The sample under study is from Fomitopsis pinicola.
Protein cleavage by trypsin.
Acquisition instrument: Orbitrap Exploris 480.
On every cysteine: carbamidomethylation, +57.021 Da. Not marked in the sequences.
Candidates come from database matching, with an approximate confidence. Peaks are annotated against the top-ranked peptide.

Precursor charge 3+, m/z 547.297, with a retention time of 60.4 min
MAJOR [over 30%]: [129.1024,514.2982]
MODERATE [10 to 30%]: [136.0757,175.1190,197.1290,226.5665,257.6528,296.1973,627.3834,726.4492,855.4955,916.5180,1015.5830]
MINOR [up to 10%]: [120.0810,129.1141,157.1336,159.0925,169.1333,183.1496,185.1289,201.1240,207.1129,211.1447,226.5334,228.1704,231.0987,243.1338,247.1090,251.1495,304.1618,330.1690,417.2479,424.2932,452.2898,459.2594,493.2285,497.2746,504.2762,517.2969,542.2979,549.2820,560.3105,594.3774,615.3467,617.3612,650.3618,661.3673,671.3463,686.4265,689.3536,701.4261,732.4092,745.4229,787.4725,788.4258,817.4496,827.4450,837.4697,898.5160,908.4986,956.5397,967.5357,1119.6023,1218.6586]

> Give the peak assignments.
129.11 -> imm(R); 136.08 -> imm(Y); 175.12 -> y1; 251.15 -> b2; 504.28 -> y4; 617.36 -> y5; 661.37 -> b6; 732.41 -> b7; 745.42 -> y6; 908.50 -> y7; 1119.60 -> b10-NH3

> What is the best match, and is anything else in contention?
HIEPALAYQLELSR
Probability correct: 98%
Another precursor seems to contribute: VKPVVYTEVLPLER (3+), giving 228.17 -> b2; 304.16 -> y2; 417.25 -> y3; 424.29 -> b4; 514.30 -> y4; 627.38 -> y5; 686.43 -> b6; 726.45 -> y6; 787.47 -> b7; 855.50 -> y7; 916.52 -> b8; 956.54 -> y8; 1015.58 -> b9